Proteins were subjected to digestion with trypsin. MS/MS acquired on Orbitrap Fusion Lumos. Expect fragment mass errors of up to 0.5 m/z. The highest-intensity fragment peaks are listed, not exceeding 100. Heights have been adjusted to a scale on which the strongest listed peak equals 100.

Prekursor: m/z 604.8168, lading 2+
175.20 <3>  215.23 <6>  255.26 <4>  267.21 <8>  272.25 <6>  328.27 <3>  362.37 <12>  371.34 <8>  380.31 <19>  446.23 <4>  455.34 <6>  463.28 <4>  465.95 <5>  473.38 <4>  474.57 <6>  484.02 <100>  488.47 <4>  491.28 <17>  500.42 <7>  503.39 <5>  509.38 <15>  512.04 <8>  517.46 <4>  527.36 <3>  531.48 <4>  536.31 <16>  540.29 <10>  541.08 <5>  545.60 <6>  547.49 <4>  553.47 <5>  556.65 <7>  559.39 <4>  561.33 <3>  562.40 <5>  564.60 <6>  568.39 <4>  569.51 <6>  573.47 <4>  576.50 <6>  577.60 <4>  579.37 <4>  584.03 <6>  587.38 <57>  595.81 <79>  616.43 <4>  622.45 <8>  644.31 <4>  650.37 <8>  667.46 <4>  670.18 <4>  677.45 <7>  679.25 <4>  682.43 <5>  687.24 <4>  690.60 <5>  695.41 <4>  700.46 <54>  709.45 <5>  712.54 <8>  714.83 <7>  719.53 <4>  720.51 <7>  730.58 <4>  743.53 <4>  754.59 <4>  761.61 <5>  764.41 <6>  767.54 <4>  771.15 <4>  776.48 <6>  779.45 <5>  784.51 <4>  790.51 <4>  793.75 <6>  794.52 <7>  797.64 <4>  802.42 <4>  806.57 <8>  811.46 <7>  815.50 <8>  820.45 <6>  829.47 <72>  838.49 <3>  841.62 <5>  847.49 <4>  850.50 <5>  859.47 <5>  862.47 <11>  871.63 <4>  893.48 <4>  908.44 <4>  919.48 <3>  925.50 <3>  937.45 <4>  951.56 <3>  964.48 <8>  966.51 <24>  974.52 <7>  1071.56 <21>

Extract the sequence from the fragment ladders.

Precursor at m/z 604.8168 and 2+, hence neutral mass 1207.619 Da.

The y-ion series, read from the C-terminus, with a start of 19.018 (water plus a proton):
y1 175.20: +156.18 = R
y2 272.25: +97.05 = P
y3 371.34: +99.09 = V
y4 500.42: +129.08 = E
y5 587.38: +86.96 = S
y6 700.46: +113.08 = L/I
y7 829.47: +129.01 = E
y8 966.51: +137.04 = H
Step from the final y ion to the whole peptide (MH+): 242.12 = a gap consistent with E + L/I, or K/Q + N

Beginning at a proton (1.007), read the b ions from the N-terminus:
b ion 380.31: +379.30 = a stretch of undetermined residues
b ion 509.38: +129.07 = E
b ion 622.45: +113.07 = L/I
b ion 709.45: +87.00 = S
b ion 838.49: +129.04 = E
b ion 937.45: +98.96 = V
Last b -> MH+ - H2O (whole peptide): 253.17 = a gap consistent with P + R

What the steps support is <gap 242.12>HELSEVPR; they leave the rest open. Leu and Ile weigh the same, so both are written L.

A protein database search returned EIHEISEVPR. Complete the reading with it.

242.12 Da is EI, whose residues add up to 242.127.
The whole peptide comes to 1207.620 Da, against 1207.619 measured.

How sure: 0.99
Ions assigned: {"175.20": "y1", "272.25": "y2", "371.34": "y3", "500.42": "y4", "587.38": "y5", "700.46": "y6", "829.47": "y7", "966.51": "y8", "484.02": "y8^2+", "540.29": "y9^2+", "380.31": "b3", "509.38": "b4", "622.45": "b5", "709.45": "b6", "838.49": "b7", "937.45": "b8", "255.26": "y2-17", "682.43": "y6-18", "811.46": "y7-18", "362.37": "b3-18", "491.28": "b4-18", "820.45": "b7-18", "919.48": "b8-18", "215.23": "a2", "595.81": "prec-18^2+"}